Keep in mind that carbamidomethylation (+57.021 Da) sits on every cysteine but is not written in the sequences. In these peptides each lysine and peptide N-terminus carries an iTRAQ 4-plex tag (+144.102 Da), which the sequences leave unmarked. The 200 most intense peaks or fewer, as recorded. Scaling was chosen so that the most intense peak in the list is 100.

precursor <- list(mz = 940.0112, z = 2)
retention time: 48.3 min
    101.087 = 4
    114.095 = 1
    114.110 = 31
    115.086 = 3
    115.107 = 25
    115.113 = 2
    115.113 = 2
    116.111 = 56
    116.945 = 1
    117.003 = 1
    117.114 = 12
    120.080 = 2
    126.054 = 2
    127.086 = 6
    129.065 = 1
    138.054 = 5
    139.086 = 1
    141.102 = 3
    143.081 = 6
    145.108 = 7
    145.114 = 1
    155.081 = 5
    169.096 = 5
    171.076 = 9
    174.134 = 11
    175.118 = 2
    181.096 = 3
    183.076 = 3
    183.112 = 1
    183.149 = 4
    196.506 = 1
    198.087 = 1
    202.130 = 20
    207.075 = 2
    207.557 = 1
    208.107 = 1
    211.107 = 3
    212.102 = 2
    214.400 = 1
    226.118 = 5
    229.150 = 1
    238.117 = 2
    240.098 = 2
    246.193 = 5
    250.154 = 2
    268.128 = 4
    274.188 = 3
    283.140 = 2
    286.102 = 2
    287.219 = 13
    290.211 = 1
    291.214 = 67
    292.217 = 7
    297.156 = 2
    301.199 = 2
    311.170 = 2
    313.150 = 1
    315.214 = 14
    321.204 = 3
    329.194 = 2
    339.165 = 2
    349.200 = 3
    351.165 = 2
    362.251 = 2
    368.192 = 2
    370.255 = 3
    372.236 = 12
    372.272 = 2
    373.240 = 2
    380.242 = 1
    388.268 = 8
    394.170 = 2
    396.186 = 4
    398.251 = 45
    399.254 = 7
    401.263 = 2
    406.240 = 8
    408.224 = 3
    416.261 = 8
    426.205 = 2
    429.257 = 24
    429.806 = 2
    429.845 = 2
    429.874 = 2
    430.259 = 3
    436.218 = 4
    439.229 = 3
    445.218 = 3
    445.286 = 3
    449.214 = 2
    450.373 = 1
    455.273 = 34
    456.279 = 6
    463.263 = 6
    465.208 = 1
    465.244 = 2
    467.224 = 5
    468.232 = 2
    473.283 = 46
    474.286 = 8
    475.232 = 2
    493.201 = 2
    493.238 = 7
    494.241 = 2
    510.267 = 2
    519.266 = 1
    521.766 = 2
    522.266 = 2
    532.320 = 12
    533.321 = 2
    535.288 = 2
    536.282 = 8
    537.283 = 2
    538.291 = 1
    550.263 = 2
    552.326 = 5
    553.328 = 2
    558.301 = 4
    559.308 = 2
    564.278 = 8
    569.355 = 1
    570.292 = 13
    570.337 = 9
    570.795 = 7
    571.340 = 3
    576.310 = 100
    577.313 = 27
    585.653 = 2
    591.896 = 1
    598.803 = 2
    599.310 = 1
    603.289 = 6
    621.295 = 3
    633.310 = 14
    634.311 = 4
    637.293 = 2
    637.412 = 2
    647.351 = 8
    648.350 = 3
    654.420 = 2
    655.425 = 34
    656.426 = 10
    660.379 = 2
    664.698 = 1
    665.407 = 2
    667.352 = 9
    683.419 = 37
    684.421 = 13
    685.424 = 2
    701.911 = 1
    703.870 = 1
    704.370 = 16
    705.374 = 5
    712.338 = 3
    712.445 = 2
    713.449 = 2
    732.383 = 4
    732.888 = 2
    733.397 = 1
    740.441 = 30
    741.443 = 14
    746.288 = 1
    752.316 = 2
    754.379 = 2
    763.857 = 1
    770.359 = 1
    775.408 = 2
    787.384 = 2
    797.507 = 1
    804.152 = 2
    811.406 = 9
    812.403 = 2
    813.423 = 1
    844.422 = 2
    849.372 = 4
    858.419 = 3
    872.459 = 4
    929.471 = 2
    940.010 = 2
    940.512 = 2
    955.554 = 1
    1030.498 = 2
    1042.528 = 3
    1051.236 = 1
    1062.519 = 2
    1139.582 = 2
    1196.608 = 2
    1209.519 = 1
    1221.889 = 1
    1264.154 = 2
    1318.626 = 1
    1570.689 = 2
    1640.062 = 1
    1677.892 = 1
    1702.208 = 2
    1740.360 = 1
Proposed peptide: GLTGPIGPP[+15.9949]GPAGAP[+15.9949]GDK, 90%
Molecular formula: C77[13C]6H135N21[15N]2O26; Bond coverage: 17 of 17; From protein: Collagen alpha-1(I) chain (COL1A1, P02452); Location: 764-781; Order taken from the database: none
Peak assignments:
114.110,reporter
115.107,reporter
115.113,reporter
115.113,reporter
116.111,reporter
117.114,reporter
127.086,int(GP-28)
129.065,int(AG)
141.102,int(PA-28)
143.081,int(P[+15.9949]G-28)
145.108,whole tag
155.081,int(GP)
169.096,int(PA)
171.076,int(P[+15.9949]G)
174.134,a1
183.112,int(PP[+15.9949]-28)
202.130,b1
211.107,int(PP[+15.9949])
226.118,int(GPA)
268.128,int(GPP[+15.9949])
274.188,y1-17
283.140,int(GPAG)
286.102,int(P[+15.9949]GD)
287.219,a2
291.214,y1
292.217,y1 M+1
297.156,int(PAGA)
313.150,int(AGAP[+15.9949])
315.214,b2
339.165,int(P[+15.9949]GPA)
388.268,a3
396.186,int(P[+15.9949]GPAG)
398.251,b3-18
399.254,b3-18 M+1
406.240,y2
416.261,b3
436.218,int(PP[+15.9949]GPA)
445.286,a4
455.273,b4-18
456.279,b4-18 M+1
463.263,y3
465.244,y9^2
467.224,int(P[+15.9949]GPAGA)
473.283,b4
474.286,b4 M+1
493.238,int(PP[+15.9949]GPAG)
494.241,int(PP[+15.9949]GPAG) M+1
521.766,y10^2
522.266,y10^2 M+1
535.288,int(PIGPP[+15.9949]G)
552.326,b5-18
553.328,b5-18 M+1
558.301,y4-18
559.308,y4-18 M+1
570.292,y11^2
570.337,b5
570.795,y11^2 M+1
571.340,b5 M+1
576.310,y4
577.313,y4 M+1
598.803,y12^2
599.310,y12^2 M+1
647.351,y5
648.350,y5 M+1
655.425,a6
656.426,a6 M+1
665.407,b6-18
683.419,b6
684.421,b6 M+1
685.424,b6 M+2
703.870,y14^2
704.370,y6
705.374,y6 M+1
712.445,a7
713.449,a7 M+1
732.383,y15^2
732.888,y15^2 M+1
740.441,b7
741.443,b7 M+1
775.408,y7
872.459,y8
929.471,y9
940.010,prec^2
940.512,prec^2 M+1
1042.528,y10
1139.582,y11
1196.608,y12
1677.892,y17

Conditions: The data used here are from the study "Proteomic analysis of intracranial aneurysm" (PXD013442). The sample material stems from Homo sapiens. Protease: trypsin. Instrument: LTQ Orbitrap, HCD.